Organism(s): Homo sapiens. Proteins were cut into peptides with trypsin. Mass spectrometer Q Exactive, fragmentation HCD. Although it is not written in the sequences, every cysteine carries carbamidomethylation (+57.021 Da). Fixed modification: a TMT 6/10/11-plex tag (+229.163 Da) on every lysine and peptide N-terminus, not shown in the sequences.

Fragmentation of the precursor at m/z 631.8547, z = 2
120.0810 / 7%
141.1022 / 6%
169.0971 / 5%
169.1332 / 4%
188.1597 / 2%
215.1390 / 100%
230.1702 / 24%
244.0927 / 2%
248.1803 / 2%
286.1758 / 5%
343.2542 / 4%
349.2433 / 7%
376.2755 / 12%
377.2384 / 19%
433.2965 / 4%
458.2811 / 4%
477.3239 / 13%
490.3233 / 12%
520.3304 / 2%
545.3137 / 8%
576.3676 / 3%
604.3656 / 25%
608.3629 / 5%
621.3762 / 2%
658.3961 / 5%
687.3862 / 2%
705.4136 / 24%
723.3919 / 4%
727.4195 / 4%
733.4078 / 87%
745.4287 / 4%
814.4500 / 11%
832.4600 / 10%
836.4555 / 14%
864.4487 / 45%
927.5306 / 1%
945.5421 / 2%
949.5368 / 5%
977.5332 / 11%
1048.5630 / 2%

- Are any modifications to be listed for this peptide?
  None.

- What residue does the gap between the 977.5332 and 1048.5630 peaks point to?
  Gap of 71.0298 observed, consistent with residue mass 71.0371 for alanine (A).

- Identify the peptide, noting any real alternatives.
  FLNEMIAPV - 99%

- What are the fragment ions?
  immonium F at 120.0810; internal AP-CO at 141.1022; internal AP at 169.0971; y2 at 215.1390; tag ion at 230.1702; internal NE at 244.0927; y3 at 286.1758; a1 at 349.2433; b1 at 377.2384; b2 at 490.3233; a3 at 576.3676; b3 at 604.3656; a4 at 705.4136; b4 at 733.4078; a5 at 836.4555; b5 at 864.4487; a6 at 949.5368; b6 at 977.5332; b7 at 1048.5630